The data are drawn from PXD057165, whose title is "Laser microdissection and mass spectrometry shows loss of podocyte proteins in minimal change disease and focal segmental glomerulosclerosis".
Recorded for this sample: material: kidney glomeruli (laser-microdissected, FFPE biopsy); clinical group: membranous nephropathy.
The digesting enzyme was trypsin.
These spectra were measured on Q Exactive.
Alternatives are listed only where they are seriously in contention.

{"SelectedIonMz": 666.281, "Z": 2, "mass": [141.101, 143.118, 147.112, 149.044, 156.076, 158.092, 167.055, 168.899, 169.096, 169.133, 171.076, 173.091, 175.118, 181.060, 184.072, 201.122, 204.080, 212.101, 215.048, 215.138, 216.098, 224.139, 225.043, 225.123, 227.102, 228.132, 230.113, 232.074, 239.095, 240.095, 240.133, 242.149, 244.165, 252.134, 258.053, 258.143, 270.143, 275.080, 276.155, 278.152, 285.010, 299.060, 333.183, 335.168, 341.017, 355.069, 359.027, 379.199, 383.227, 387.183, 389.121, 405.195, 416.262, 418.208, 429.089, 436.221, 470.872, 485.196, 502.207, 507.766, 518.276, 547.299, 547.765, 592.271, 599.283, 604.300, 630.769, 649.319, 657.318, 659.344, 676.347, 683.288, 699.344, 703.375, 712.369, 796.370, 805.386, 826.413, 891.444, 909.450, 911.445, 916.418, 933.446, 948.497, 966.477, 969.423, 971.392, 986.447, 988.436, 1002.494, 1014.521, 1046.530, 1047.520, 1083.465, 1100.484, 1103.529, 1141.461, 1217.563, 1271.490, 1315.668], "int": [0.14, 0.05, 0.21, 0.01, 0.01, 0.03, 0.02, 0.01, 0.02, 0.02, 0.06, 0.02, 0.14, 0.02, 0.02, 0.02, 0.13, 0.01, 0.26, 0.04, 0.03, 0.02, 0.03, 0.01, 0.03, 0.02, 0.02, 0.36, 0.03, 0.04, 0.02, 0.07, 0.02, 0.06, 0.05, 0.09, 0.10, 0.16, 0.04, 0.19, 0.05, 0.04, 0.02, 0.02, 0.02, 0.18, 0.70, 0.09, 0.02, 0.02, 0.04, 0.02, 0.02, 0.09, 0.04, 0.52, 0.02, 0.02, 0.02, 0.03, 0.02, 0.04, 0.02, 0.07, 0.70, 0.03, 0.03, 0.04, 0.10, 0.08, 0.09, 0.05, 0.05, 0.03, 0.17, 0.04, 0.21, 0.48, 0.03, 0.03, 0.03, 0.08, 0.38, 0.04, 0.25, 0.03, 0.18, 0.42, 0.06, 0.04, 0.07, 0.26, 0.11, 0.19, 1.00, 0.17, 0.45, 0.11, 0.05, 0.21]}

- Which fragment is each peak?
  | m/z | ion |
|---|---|
| 147.112 | y1 |
| 278.152 | y2 |
| 379.199 | y3 |
| 436.221 | y4 |
| 599.283 | y5 |
| 712.369 | y6 |
| 826.413 | y7 |
| 986.447 | y8 |
| 1100.484 | y9 |
| 232.074 | b2 |
| 418.208 | y4-H2O |
| 405.195 | y7-NH3 2+ |
| 969.423 | y8-NH3 |
| 1083.465 | y9-NH3 |
| 204.080 | a2 |
| 228.132 | internal NL |
| 275.080 | internal C(cam)N |
| 389.121 | internal NC(cam)N |
| 502.207 | internal NC(cam)NL |

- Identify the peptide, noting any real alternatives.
  AC(cam)NC(cam)NLYGTMK
Chance of being right: 0.99

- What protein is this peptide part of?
  Laminin subunit gamma-1 (LAMC1, P11047), residues 883 to 893.

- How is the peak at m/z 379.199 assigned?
  The identity of the m/z 379.199 peak is y3: the last 3 residues (TMK), charge 1+.

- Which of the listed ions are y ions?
  y1, y2, y3, y4, y5, y6, y7, y8 and y9.

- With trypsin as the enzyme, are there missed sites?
  Zero missed sites.